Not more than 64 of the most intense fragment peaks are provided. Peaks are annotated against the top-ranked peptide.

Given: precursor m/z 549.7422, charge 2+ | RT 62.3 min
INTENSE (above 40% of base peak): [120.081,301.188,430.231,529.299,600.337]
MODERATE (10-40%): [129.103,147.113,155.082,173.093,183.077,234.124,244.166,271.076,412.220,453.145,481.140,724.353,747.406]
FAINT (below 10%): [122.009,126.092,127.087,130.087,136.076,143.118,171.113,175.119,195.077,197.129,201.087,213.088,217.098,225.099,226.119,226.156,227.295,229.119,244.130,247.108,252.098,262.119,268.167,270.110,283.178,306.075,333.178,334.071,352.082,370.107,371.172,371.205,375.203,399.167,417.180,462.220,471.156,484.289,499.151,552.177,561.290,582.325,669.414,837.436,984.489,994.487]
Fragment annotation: 147.113 is y1 +K, 244.166 is y2 +P, 301.188 is y3 +G, 430.231 is y4 +E, 529.299 is y5 +V, 600.337 is y6 +A, 747.406 is y7 +F, 201.087 is b2 +EA, 352.082 is b3 +C(triox), 499.151 is b4 +F, 129.103 is y1-18, 130.087 is y1-17, 226.156 is y2-18, 283.178 is y3-18, 412.220 is y4-18, 582.325 is y6-18, 183.077 is b2-18, 334.071 is b3-18, 481.140 is b4-18, 552.177 is b5-18, 173.093 is a2, 471.156 is a4, 127.087 is int. GP-28, 143.118 is int. AV-28, 155.082 is int. GP, 171.113 is int. AV, 229.119 is int. VE, 370.107 is int. AC(triox)F, 120.081 is imm. F
Sequence: EAC(triox)FAVEGPK
How sure: probable, 90%
Theoretical neutral mass: 1097.4699 Da
Matched intensity: 75%
Bond coverage: 8 of 9
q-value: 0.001
From protein: Albumin (ALB, P02769)
Measured neutral mass: 1097.470 Da
Residues the ladder does not order: E1-A2

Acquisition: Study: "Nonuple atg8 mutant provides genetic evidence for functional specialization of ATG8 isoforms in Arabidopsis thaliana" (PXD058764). The sample was taken from Arabidopsis thaliana. Conditions of this sample: strain: Col-0; material: seedlings, 7-day-old; extract: streptavidin pull-down of biotinylated proteins, on-bead trypsin digest. Protein digestion was performed with trypsin. Instrument: Orbitrap Exploris 480 (fragmentation by HCD).